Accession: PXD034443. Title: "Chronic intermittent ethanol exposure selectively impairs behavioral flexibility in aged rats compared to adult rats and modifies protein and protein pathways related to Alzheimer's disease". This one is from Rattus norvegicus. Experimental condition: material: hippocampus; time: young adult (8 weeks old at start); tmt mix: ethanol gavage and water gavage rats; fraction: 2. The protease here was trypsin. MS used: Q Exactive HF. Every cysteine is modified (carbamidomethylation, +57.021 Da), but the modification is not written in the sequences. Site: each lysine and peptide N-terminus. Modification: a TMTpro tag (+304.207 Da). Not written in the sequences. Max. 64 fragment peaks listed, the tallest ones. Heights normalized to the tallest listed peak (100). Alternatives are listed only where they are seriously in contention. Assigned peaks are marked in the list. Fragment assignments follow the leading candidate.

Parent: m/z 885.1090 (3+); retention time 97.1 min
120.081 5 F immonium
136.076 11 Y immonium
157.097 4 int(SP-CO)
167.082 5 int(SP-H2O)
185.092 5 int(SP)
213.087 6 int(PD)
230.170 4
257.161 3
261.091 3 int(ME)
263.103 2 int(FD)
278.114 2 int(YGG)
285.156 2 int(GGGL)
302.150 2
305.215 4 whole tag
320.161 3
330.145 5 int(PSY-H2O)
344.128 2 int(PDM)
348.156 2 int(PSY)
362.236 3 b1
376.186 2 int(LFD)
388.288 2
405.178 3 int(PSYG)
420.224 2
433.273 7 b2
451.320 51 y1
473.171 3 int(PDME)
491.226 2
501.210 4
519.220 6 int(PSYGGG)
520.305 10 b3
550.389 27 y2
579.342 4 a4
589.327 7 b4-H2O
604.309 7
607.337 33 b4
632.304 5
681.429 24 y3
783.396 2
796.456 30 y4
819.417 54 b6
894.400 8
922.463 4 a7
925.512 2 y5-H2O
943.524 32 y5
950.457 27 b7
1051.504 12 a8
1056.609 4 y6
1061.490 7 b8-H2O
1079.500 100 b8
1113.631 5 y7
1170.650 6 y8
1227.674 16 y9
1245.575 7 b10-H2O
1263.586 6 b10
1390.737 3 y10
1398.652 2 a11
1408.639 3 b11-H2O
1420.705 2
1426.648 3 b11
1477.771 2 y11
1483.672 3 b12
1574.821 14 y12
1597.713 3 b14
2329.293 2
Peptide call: GASSPDMEPSYGGGLFDMVK
Probability correct: 99%
PTMs: only the fixed ones
Calculated monoisotopic mass: 2652.3061 Da
Matched intensity: 92%
Backbone bonds with an ion: 18 of 19
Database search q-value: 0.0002
Protein: Auxilin (Dnajc6, A0A8I6AMT9)
Precursor neutral mass: 2652.305 Da